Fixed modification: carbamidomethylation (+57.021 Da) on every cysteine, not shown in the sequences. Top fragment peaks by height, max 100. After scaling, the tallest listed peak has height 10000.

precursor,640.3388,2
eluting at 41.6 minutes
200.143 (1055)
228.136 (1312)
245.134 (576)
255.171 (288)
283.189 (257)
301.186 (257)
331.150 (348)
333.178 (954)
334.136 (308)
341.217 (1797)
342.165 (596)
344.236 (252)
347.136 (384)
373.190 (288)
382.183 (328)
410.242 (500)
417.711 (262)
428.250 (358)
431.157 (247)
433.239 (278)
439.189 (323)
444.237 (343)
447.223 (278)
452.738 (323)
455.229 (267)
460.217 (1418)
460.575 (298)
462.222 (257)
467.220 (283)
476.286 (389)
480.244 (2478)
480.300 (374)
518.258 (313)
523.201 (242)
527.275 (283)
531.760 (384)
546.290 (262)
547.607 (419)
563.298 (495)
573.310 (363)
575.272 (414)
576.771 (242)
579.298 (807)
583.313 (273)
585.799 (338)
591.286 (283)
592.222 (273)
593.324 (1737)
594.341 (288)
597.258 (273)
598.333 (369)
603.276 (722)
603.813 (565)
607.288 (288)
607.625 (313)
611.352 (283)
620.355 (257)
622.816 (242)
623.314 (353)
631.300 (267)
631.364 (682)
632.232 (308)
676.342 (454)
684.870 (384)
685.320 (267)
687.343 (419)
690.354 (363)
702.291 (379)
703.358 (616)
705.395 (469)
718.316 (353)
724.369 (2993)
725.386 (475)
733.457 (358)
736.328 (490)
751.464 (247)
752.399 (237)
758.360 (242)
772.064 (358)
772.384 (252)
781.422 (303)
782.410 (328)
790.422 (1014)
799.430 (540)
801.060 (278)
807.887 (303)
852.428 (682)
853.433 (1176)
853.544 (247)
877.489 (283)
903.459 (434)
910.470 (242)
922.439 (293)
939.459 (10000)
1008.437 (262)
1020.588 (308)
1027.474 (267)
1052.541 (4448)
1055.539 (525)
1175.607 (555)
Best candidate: NLISQMIFEGK (prob. 99%)
Mods: none; Formula: C57H94N14O17S; Error: -0.9 ppm; Intensity explained: 49%; Backbone bonds with an ion: 8 of 10; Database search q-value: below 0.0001; Observed mass: 1278.663 Da; Order not fixed by the main ion series: E9-K11
Peak annotations: y8 (939.459) | y9 (1052.541) | y6 (724.369) | y4 (480.244) | b3 (341.217) | y5 (593.324) | b2 (228.136) | y3 (333.178) | y7 (852.428) | b4-H2O (410.242) | b6 (687.343) | internal SQM (347.136) | b4 (428.250) | y9-NH3++ (518.258) | internal FEG (334.136) | y8-NH3 (922.439) | internal QMI (373.190) | internal IFEG (447.223) | y10++ (583.313) | y7-H2O++ (417.711)

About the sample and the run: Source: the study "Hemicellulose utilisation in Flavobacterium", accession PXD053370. Sample species: Flavobacterium sp. F52. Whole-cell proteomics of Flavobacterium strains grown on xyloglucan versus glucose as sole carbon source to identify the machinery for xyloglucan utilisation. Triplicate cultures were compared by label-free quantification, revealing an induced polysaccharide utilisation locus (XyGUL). Recorded for this sample: strain: DSM2064 (UW101); material: whole cells; medium: minimal A medium with xyloglucan. Protein digestion was performed with trypsin. Which instrument? Orbitrap Fusion.